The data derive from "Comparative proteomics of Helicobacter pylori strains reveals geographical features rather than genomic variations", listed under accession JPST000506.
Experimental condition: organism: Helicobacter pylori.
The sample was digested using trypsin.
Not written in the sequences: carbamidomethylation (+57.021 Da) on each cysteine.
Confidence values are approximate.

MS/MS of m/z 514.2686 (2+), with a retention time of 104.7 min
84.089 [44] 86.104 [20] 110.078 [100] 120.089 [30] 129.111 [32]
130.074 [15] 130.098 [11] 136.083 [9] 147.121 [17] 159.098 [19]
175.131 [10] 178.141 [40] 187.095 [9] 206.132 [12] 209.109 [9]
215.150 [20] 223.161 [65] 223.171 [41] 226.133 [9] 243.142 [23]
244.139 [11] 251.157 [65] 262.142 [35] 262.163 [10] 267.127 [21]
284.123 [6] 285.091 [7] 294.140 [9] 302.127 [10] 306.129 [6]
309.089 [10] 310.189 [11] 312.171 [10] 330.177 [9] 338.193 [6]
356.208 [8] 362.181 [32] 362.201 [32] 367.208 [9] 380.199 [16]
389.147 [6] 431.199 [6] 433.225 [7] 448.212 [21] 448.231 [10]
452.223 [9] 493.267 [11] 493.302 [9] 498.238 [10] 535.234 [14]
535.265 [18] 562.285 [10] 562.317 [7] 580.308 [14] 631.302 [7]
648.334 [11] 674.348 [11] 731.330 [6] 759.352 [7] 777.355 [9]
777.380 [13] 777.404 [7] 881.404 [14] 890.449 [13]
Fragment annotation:
262.142 → y2 +DK
448.212 → y3 +W
648.334 → y5 +LS
777.380 → y6 +E
890.449 → y7 +I
380.199 → b3 +HIE
493.267 → b4 +L
580.308 → b5 +S
881.404 → b7 +WD
431.199 → y3-NH3
631.302 → y5-NH3
759.352 → y6-H2O
362.181 → b3-H2O
Peptide matches:
1. HIELSWDK | 0.99
PTMs: none
Explained intensity: 18%
Precursor neutral mass: 1026.523 Da
Order taken from the database: none